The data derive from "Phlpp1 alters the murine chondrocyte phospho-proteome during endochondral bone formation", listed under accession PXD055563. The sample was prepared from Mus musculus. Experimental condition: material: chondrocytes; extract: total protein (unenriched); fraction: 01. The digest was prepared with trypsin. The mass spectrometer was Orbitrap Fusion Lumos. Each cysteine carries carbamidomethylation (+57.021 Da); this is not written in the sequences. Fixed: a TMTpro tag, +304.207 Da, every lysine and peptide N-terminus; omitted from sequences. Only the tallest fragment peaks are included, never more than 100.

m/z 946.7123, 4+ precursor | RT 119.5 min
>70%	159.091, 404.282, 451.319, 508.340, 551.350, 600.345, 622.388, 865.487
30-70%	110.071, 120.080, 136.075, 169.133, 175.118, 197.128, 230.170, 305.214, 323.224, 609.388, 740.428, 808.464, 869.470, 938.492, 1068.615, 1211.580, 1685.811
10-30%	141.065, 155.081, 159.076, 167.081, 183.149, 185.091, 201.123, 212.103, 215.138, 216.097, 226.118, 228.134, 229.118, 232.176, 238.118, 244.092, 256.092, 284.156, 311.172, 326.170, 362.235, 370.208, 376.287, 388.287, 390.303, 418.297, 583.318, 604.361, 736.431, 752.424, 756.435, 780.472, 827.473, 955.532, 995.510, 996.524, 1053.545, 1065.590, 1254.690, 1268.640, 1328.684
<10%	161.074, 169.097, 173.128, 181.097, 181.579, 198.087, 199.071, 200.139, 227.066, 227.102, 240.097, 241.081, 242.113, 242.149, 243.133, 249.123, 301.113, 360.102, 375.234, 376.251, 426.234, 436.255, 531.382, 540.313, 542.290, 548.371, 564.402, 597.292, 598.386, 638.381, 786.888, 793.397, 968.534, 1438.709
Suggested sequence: VFAWGMGTNYQLGTGQDEDAWSPVEMTGK (prob. 99%)
Modified residues: only the fixed ones
Monoisotopic mass: 3782.8206 Da
Precursor mass error: -0.1 ppm
Explained intensity: 57%
Bond coverage: 15 of 28
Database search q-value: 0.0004
Protein: Regulator of chromosome condensation (Rcc1, Q8VE37)
Protein positions: 366-394
Species: Mus musculus
Precursor neutral mass: 3782.820 Da
Order not shown by the fragments: T8-N9, Y10-S22
Identified fragments: {"451.319": "y1", "404.282": "b1", "622.388": "b3", "508.340": "y2", "551.350": "b2", "865.487": "b5", "159.091": "immonium W", "305.214": "tag ion", "136.075": "immonium Y", "609.388": "y3", "120.080": "immonium F", "808.464": "b4", "740.428": "y4", "197.128": "internal PV", "869.470": "y5", "169.133": "internal PV-CO", "996.524": "b6", "326.170": "internal PVE", "1065.590": "y7", "376.287": "a1", "780.472": "a4", "185.091": "internal SP", "216.097": "internal TN", "244.092": "internal QD", "159.076": "internal GT", "201.123": "internal VE-CO", "167.081": "internal SP-H2O", "141.065": "internal GT-H2O", "1053.545": "b7", "229.118": "internal VE", "1268.640": "b9", "426.234": "y5-H2O++", "301.113": "internal GQD", "968.534": "y6", "360.102": "internal DED", "198.087": "internal TN-H2O", "242.149": "internal QL"}